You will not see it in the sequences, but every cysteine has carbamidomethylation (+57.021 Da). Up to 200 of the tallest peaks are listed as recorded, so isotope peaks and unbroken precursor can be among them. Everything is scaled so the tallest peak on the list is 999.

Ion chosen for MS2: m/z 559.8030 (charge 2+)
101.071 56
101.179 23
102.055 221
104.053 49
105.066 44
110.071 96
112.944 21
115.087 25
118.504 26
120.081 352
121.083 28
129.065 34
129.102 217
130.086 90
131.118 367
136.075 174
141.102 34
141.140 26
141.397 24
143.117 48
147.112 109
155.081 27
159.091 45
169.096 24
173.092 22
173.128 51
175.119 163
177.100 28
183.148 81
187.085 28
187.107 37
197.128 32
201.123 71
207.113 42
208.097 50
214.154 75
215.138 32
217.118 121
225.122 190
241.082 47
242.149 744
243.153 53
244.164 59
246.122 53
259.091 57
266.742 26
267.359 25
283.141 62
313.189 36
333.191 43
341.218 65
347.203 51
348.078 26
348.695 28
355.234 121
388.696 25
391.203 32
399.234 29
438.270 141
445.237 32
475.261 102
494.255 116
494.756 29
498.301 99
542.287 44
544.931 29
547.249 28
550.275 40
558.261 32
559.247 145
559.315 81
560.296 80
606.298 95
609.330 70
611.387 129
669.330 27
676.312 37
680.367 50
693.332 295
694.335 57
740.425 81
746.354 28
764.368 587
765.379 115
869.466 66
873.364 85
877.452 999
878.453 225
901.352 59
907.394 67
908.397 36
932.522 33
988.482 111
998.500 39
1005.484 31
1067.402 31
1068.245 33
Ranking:
1. LQLASMQATR [0.99]
Modifications: none
Explained intensity: 48%
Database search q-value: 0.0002
Observed mass: 1117.591 Da
Order taken from the database: L1-Q2, A8-T9
Assignments: 175.119 is y1 +R; 347.203 is y3 +AT; 475.261 is y4 +Q; 606.298 is y5 +M; 693.332 is y6 +S; 764.368 is y7 +A; 877.452 is y8 +L; 242.149 is b2 +LQ; 355.234 is b3 +L; 676.312 is y6-NH3; 746.354 is y7-H2O; 988.482 is y9-NH3; 494.255 is y9-H2O 2+; 225.122 is b2-NH3; 214.154 is a2; 155.081 is internal AT-H2O; 173.092 is internal AT; 313.189 is internal QLA; 101.071 is Q immonium; 104.053 is M immonium; 243.153 is b2 isotope; 494.756 is y9-H2O 2+ isotope; 694.335 is y6 isotope; 765.379 is y7 isotope; 878.453 is y8 isotope
Another precursor seems to contribute: RIEVLEEEAGNPPPK (3+), giving 147.112 is y1; 244.164 is y2; 341.218 is y3; 399.234 is b3; 438.270 is y4; 498.301 is b4; 609.330 is y6; 611.387 is b5; 680.367 is y7; 740.425 is b6; 869.466 is b7

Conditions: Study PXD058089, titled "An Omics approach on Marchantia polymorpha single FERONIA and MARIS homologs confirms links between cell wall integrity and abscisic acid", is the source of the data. Taxonomy: Marchantia polymorpha. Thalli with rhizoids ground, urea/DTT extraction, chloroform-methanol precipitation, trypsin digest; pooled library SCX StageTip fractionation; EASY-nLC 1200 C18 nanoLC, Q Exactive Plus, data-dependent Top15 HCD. The sample: run type: fraction series; material: thallus with rhizoids; pooled conditions: Tak-1, Tak-2, Mpfer-1, Mpmri-1; extract: strong cation exchange fractionation; fraction: SCX fraction 8. Enzyme: trypsin. How were the spectra acquired? On Q Exactive Plus, using HCD.